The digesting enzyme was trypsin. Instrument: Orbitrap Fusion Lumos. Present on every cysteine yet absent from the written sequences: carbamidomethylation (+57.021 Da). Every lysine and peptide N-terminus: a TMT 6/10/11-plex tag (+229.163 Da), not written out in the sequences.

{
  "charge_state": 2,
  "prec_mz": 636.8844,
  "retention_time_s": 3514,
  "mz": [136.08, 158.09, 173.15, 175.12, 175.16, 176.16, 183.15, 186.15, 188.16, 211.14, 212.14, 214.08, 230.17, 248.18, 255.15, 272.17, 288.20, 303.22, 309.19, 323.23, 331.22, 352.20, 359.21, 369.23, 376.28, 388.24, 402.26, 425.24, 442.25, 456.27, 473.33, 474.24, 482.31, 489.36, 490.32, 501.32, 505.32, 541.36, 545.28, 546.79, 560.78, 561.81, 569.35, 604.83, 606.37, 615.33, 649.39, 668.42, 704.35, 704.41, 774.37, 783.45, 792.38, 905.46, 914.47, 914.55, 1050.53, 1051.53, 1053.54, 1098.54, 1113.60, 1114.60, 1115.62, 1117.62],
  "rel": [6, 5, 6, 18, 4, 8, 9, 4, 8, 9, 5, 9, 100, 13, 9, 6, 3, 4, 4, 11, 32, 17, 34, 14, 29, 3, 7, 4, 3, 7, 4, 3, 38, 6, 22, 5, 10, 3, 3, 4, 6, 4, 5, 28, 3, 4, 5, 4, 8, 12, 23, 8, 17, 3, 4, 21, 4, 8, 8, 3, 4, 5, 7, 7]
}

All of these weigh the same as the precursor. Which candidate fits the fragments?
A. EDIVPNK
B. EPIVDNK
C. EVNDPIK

B. For the b and y ions, the match counts are 6 for A, 9 for B and 4 for C.

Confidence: confident, 99%
Explained peaks:
| m/z | ion |
|---|---|
| 230.17 | tag ion |
| 331.22 | a1 |
| 359.21 | b1 |
| 376.28 | y1 |
| 425.24 | int PIVD |
| 456.27 | b2 |
| 490.32 | y2 |
| 541.36 | a3 |
| 569.35 | b3 |
| 668.42 | b4 |
| 704.41 | y4 |
| 783.45 | b5 |
| 914.55 | y6 |